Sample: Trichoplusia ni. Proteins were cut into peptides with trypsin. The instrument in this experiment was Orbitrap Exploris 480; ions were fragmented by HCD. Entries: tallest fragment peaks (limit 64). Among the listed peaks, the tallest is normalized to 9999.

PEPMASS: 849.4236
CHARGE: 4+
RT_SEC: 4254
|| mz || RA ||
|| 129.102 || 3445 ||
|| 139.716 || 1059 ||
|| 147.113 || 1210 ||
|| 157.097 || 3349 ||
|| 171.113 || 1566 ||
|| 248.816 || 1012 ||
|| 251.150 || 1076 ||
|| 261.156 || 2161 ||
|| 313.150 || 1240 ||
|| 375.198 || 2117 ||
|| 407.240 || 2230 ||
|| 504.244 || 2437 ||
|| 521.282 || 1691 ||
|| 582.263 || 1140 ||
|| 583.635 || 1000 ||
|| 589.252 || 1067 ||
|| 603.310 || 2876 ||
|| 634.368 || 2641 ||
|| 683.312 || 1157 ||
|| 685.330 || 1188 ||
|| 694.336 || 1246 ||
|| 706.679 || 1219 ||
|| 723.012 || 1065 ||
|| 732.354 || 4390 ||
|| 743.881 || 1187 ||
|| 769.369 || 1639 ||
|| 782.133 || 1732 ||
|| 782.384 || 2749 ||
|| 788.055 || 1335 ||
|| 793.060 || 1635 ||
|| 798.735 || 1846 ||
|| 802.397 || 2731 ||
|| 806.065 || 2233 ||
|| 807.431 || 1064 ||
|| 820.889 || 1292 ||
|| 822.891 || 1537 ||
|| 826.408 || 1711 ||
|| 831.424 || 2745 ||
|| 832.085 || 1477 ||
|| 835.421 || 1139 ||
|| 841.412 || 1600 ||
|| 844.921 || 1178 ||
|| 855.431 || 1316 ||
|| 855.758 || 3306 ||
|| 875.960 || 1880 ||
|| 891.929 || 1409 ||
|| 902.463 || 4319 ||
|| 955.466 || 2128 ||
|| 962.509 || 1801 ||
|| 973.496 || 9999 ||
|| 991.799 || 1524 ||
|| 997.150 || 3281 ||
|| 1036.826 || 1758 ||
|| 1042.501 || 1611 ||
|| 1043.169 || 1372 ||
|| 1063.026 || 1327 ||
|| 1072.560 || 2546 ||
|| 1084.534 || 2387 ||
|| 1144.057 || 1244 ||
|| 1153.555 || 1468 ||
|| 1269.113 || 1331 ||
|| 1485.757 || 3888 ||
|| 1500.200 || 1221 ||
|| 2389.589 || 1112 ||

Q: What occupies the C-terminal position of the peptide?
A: K (lysine).

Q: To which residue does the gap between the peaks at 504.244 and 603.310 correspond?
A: Subtraction gives 99.066, which matches the residue mass of valine (V) (99.068).

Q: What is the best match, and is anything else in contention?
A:
1. [Carbamyl]-LIHNLVNDQHTNSDHKPTNTVAAVEVENNK (probable)

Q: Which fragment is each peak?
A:
y1 147.113
y2 261.156
y3 375.198
y4 504.244
y5 603.310
y6 732.354
y7 831.424
y8 902.463
y9 973.496
y10 1072.560
y14 1485.757
y15^2+ 807.431
y16^2+ 875.960
y20^2+ 1084.534
y28^3+ 1042.501
y28^4+ 782.133
b1 157.097
b3 407.240
b4 521.282
b5 634.368
b8 962.509
b14^2+ 822.891
b16^2+ 955.466
b23^3+ 855.431
y21-H2O^2+ 1144.057
b20-NH3^2+ 1153.555
a1 129.102
precursor-H2O^4+ 844.921
int. VA 171.113
int. IH 251.150
int. PTN 313.150
y28^4+ iso1 782.384
b23^3+ iso1 855.758